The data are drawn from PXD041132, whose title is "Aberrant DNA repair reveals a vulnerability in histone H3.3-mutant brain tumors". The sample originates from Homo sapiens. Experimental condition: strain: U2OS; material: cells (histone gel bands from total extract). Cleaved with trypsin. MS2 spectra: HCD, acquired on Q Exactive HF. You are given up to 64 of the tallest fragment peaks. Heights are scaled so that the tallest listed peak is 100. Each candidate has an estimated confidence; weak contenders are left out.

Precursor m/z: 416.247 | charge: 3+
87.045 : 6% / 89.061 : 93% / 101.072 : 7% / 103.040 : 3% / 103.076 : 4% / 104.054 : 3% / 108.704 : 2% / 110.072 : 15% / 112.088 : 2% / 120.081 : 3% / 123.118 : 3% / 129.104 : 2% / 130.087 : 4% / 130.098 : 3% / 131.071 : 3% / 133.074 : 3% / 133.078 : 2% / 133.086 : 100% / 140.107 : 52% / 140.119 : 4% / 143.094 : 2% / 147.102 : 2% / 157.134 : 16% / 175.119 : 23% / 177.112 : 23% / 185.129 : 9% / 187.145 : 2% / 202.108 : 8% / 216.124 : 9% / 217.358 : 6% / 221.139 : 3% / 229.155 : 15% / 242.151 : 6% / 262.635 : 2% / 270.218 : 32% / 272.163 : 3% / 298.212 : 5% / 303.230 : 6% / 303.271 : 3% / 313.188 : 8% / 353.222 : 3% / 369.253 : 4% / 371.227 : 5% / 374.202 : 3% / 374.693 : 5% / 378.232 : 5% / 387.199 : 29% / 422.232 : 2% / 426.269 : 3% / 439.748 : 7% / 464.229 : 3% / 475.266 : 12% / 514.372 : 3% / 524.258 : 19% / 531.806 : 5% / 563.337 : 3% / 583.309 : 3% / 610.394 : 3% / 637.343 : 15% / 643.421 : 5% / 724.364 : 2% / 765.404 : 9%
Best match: K[Propionyl]LALQLHPDR - highly likely, 90%
Chemical formula: C56H95N17O15
Theoretical neutral mass: 1245.7194 Da
Cleavages seen: 8 of 9
Precursor neutral mass: 1245.719 Da
Identified fragments:
| m/z | ion |
|---|---|
| 101.072 | immonium Q |
| 110.072 | immonium H |
| 112.088 | immonium R-NH3 |
| 157.134 | a1 |
| 175.119 | y1 |
| 185.129 | b3^2 |
| 262.635 | y4^2 |
| 270.218 | a2 |
| 298.212 | b2 |
| 313.188 | int. ALQ |
| 369.253 | b3 |
| 374.202 | y6-H2O^2 |
| 374.693 | y6-NH3^2 |
| 387.199 | y3 |
| 426.269 | int. LALQ |
| 439.748 | y7^2 |
| 475.266 | y8^2 |
| 524.258 | y4 |
| 531.806 | y9^2 |
| 610.394 | b5 |
| 637.343 | y5 |
| 765.404 | y6 |